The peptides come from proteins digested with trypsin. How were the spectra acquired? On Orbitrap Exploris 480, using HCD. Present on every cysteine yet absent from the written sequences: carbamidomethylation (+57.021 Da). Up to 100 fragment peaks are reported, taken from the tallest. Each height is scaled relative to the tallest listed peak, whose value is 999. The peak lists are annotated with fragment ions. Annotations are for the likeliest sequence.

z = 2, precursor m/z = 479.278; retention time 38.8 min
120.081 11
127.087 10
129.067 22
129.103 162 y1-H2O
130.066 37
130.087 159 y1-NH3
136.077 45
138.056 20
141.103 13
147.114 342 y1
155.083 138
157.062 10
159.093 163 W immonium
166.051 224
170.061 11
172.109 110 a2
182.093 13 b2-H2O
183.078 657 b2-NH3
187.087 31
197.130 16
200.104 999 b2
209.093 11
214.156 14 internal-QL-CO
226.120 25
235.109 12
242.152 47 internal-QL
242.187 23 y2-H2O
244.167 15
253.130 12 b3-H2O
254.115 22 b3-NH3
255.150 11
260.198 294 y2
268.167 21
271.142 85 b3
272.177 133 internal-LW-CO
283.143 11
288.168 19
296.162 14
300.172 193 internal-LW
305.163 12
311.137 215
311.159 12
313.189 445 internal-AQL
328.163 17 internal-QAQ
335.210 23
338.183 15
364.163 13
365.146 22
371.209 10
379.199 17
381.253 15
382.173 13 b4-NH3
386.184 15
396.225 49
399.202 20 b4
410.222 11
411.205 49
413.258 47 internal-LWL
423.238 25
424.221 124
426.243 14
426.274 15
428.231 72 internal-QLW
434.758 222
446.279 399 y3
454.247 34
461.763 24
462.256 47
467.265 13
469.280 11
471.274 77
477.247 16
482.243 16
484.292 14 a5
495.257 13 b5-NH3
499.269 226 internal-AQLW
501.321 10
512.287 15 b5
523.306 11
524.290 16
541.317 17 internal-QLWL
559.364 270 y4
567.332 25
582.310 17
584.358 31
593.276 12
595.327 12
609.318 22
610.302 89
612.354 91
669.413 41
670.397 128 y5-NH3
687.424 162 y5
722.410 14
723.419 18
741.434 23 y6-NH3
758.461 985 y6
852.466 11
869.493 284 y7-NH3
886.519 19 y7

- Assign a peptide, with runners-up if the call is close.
  * AQAQLWLK	near certain

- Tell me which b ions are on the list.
  b2, b3, b4 and b5.

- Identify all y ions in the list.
  y1, y2, y3, y4, y5, y6 and y7.